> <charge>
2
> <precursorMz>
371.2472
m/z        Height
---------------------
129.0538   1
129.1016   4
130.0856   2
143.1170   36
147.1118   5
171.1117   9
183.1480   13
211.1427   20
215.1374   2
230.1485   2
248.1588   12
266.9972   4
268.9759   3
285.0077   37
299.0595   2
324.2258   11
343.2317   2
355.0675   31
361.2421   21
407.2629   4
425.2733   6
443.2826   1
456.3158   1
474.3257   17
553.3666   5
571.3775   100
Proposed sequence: AVPLLTK [0.95]
Modified residues: none | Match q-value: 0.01 | Residues whose order the peaks leave open: A1-V2
Assignments:
129.1016: y1-H2O
130.0856: y1-NH3
143.1170: a2
147.1118: y1
171.1117: b2
183.1480: int PL-CO
211.1427: int PL
215.1374: int LT
230.1485: y2-H2O
248.1588: y2
324.2258: int PLL
343.2317: y3-H2O
361.2421: y3
425.2733: int PLLT
456.3158: y4-H2O
474.3257: y4
553.3666: y5-H2O
571.3775: y5

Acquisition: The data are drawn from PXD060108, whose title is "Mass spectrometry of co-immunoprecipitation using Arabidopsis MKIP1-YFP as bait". The material is from Arabidopsis thaliana. Conditions of this sample: strain: Col-0; extract: anti-YFP co-immunoprecipitate. The enzyme used for digestion was trypsin. Instrument of acquisition: Q Exactive. Multiply charged fragments may be listed at their singly charged m/z, since the data were charge-deconvoluted.